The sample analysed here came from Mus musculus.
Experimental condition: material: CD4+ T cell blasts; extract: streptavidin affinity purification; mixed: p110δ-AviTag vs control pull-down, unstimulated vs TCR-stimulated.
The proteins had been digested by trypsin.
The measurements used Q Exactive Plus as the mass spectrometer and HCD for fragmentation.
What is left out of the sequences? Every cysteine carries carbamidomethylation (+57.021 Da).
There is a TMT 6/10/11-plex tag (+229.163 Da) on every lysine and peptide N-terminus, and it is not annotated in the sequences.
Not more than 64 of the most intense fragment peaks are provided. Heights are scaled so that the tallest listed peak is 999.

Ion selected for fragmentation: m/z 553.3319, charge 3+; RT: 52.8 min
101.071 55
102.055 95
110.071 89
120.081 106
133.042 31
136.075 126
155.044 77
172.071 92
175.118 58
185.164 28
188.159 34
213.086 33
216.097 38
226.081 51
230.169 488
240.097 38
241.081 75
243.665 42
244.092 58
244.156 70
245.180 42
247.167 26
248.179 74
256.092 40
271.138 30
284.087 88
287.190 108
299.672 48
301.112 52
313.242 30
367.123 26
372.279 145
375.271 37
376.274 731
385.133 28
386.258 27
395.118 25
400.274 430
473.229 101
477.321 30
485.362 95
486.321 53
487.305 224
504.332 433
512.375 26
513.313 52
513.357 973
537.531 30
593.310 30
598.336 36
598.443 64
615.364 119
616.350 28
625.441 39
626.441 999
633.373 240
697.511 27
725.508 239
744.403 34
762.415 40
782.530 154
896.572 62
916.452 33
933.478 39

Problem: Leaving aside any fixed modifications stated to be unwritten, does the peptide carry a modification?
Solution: No, there is none to report.

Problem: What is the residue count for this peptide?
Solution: Its length is 11 residues.

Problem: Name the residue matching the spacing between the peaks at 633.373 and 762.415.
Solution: Delta = 129.042; match: glutamate (E) (residue mass 129.043).

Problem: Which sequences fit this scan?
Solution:
1. GIILVGNEEQK (confidence 99%)

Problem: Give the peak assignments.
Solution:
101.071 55 Q immonium
102.055 95 E immonium
110.071 89 ?
120.081 106 ?
133.042 31 ?
136.075 126 ?
155.044 77 ?
172.071 92 internal GN
175.118 58 ?
185.164 28 ?
188.159 34 ?
213.086 33 ?
216.097 38 internal NE-CO
226.081 51 internal NE-H2O
230.169 488 whole tag
240.097 38 ?
241.081 75 ?
243.665 42 ?
244.092 58 internal NE
244.156 70 y2-NH3 2+
245.180 42 ?
247.167 26 ?
248.179 74 ?
256.092 40 ?
271.138 30 internal VGN
284.087 88 ?
287.190 108 b1
299.672 48 ?
301.112 52 internal GNE
313.242 30 ?
367.123 26 ?
372.279 145 a2
375.271 37 ?
376.274 731 y1
385.133 28 ?
386.258 27 ?
395.118 25 ?
400.274 430 b2
473.229 101 ?
477.321 30 ?
485.362 95 a3
486.321 53 y2-H2O
487.305 224 y2-NH3
504.332 433 y2
512.375 26 ?
513.313 52 ?
513.357 973 b3
537.531 30 ?
593.310 30 ?
598.336 36 ?
598.443 64 a4
615.364 119 y3-H2O
616.350 28 y3-NH3
625.441 39 ?
626.441 999 b4
633.373 240 y3
697.511 27 a5
725.508 239 b5
744.403 34 y4-H2O
762.415 40 y4
782.530 154 b6
896.572 62 b7
916.452 33 y6-NH3
933.478 39 y6

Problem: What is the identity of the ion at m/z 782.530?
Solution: m/z: 782.530 | Ion: b6 | Description: the first 6 residues (GIILVG), charge 1+

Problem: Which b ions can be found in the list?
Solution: b1, b2, b3, b4, b5, b6 and b7.